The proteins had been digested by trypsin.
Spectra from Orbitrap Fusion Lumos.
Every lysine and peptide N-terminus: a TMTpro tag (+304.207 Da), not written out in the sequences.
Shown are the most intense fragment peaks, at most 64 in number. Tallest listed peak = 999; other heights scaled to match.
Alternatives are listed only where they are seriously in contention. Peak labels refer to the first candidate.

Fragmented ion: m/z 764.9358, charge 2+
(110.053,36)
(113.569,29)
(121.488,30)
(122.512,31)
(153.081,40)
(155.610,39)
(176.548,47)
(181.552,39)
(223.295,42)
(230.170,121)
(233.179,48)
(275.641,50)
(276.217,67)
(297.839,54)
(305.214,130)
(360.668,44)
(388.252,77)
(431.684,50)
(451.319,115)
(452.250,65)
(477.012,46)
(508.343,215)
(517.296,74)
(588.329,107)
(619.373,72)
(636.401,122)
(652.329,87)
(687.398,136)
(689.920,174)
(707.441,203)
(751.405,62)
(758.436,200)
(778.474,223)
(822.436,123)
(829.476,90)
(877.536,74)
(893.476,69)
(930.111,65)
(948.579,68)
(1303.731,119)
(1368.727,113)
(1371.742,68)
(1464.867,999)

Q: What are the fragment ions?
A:
* 305.214 = tag ion
* 451.319 = y1
* 452.250 = b1
* 508.343 = y2
* 517.296 = b2-CH4SO
* 588.329 = b3-CH4SO
* 619.373 = y3-NH3
* 636.401 = y3
* 652.329 = b3
* 687.398 = b4-CH4SO
* 707.441 = y4
* 751.405 = b4
* 758.436 = b5-CH4SO
* 778.474 = y5
* 822.436 = b5
* 829.476 = b6-CH4SO
* 877.536 = y6
* 893.476 = b6
* 948.579 = y7

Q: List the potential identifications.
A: M[Oxidation]EAVAAQGK (high, 99%)

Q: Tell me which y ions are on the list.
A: y1, y2, y3, y4, y5, y6 and y7.